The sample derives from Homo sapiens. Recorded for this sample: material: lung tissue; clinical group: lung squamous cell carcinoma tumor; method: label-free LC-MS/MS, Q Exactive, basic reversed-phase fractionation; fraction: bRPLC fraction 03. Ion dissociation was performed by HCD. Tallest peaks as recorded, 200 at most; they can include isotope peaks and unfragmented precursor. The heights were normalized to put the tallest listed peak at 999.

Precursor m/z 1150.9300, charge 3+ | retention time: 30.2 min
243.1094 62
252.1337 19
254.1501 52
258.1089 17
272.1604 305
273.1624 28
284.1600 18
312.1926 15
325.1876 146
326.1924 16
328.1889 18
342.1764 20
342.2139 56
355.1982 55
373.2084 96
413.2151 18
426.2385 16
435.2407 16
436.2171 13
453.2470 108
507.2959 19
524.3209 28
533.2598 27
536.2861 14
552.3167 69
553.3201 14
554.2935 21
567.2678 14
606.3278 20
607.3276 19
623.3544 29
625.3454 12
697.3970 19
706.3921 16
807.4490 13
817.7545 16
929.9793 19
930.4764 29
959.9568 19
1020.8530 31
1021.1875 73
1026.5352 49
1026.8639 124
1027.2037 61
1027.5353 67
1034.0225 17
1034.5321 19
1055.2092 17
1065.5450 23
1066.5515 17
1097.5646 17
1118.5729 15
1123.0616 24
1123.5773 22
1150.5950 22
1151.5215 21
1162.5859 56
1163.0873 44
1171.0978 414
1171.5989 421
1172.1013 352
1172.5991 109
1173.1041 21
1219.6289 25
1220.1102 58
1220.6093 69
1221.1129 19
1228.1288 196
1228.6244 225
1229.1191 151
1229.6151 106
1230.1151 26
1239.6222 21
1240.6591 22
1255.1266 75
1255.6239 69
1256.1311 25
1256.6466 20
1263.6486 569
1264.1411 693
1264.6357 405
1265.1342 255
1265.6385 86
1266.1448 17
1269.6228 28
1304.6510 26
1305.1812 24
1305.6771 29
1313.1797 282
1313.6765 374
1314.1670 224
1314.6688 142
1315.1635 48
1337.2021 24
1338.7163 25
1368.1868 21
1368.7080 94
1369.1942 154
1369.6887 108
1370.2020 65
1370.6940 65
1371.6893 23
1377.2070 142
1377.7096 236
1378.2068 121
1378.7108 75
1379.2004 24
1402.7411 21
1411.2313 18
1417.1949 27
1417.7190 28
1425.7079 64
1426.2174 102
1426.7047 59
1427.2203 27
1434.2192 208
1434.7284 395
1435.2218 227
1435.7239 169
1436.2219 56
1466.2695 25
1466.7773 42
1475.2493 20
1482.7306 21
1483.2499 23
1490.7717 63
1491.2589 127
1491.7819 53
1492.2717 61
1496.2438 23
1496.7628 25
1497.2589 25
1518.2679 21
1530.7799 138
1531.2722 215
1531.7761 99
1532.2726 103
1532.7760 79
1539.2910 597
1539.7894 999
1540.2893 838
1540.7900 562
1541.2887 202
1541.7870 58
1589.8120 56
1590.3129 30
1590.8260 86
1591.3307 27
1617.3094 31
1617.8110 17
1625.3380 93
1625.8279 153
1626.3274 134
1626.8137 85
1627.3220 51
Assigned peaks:
* 533.2598 = y4
* 929.9793 = y16(2+)
* 1065.5450 = y19(2+)
* 1171.0978 = y21(2+)
* 1228.1288 = y22(2+)
* 1263.6486 = y23(2+)
* 1313.1797 = y24(2+)
* 1377.2070 = y25(2+)
* 1434.2192 = y26(2+)
* 1490.7717 = y27(2+)
* 1539.2910 = y28(2+)
* 1589.8120 = y29(2+)
* 1625.3380 = y30(2+)
* 272.1604 = b3
* 373.2084 = b4
* 697.3970 = b7
* 258.1089 = y2-H2O
* 1162.5859 = y21-NH3(2+)
* 1219.6289 = y22-NH3(2+)
* 1255.1266 = y23-NH3(2+)
* 1304.6510 = y24-NH3(2+)
* 1368.1868 = y25-H2O(2+)
* 1368.7080 = y25-NH3(2+)
* 1425.7079 = y26-NH3(2+)
* 1530.7799 = y28-NH3(2+)
* 254.1501 = b3-H2O
* 355.1982 = b4-H2O
* 807.4490 = b8-H2O
* 1337.2021 = b26-NH3(2+)
* 1150.5950 = p(3+)
* 243.1094 = int. NQ
* 312.1926 = int. TPL
* 325.1876 = int. PLN
* 328.1889 = int. EVV
* 342.1764 = int. NQV
* 413.2151 = int. NQVA
* 426.2385 = int. TPLN
* 453.2470 = int. PLNQ
* 552.3167 = int. PLNQV
* 623.3544 = int. PLNQVA
* 273.1624 = b3 13C
* 326.1924 = int. PLN 13C
* 553.3201 = int. PLNQV 13C
* 930.4764 = y16(2+) 13C
* 1163.0873 = y21-NH3(2+) 13C
* 1171.5989 = y21(2+) 13C
* 1172.1013 = y21(2+) 13C2
* 1172.5991 = y21(2+) 13C3
* 1228.6244 = y22(2+) 13C
* 1229.1191 = y22(2+) 13C2
* 1229.6151 = y22(2+) 13C3
* 1255.6239 = y23-NH3(2+) 13C
* 1256.1311 = y23-NH3(2+) 13C2
* 1264.1411 = y23(2+) 13C
* 1264.6357 = y23(2+) 13C2
* 1265.1342 = y23(2+) 13C3
* 1313.6765 = y24(2+) 13C
* 1314.1670 = y24(2+) 13C2
* 1314.6688 = y24(2+) 13C3
* 1377.7096 = y25(2+) 13C
* 1378.2068 = y25(2+) 13C2
* 1378.7108 = y25(2+) 13C3
* 1426.2174 = y26-NH3(2+) 13C
* 1434.7284 = y26(2+) 13C
* 1435.2218 = y26(2+) 13C2
* 1435.7239 = y26(2+) 13C3
* 1531.2722 = y28-NH3(2+) 13C
* 1531.7761 = y28-NH3(2+) 13C2
* 1532.2726 = y28-NH3(2+) 13C3
* 1539.7894 = y28(2+) 13C
* 1540.2893 = y28(2+) 13C2
* 1540.7900 = y28(2+) 13C3
* 1590.3129 = y29(2+) 13C
* 1590.8260 = y29(2+) 13C2
* 1591.3307 = y29(2+) 13C3
* 1625.8279 = y30(2+) 13C
* 1626.3274 = y30(2+) 13C2
Candidate: TVATPLNQVANPNSAIFGGARPREEVVQKEQE as its M+1 isotope - 90%
Theoretical neutral mass: 3448.7699 Da
Explained intensity: 80%
Bonds covered: 13 of 31
Neutral mass: 3449.768 Da (M+1 peak)
Order not fixed by the main ion series: T1-V2, P12-N13, S14-I16, F17-Q28, K29-E32